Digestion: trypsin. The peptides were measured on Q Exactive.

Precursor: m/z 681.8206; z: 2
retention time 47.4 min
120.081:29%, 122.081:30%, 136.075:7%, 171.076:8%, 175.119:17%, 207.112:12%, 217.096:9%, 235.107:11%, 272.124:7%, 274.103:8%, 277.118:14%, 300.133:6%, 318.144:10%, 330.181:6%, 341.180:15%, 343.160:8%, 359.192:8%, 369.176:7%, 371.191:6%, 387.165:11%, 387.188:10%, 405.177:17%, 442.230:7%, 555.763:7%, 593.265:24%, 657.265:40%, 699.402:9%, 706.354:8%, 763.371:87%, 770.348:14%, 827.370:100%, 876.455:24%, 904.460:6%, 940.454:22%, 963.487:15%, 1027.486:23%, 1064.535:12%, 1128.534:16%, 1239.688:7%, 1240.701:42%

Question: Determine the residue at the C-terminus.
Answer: R (arginine).

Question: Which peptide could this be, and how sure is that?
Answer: FSTSIGLGM[Oxidation]YDR [high, 99%]

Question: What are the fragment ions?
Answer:
| m/z | ion |
|---|---|
| 120.081 | imm(F) |
| 136.075 | imm(Y) |
| 175.119 | y1 |
| 207.112 | a2 |
| 217.096 | b2-H2O |
| 235.107 | b2 |
| 318.144 | b3-H2O |
| 359.192 | int(TSIG) |
| 405.177 | b4-H2O |
| 555.763 | y10-H2O(2+) |
| 593.265 | y5-CH4SO |
| 657.265 | y5 |
| 706.354 | y6-CH4SO |
| 763.371 | y7-CH4SO |
| 770.348 | y6 |
| 827.370 | y7 |
| 876.455 | y8-CH4SO |
| 940.454 | y8 |
| 963.487 | y9-CH4SO |
| 1027.486 | y9 |
| 1064.535 | y10-CH4SO |
| 1128.534 | y10 |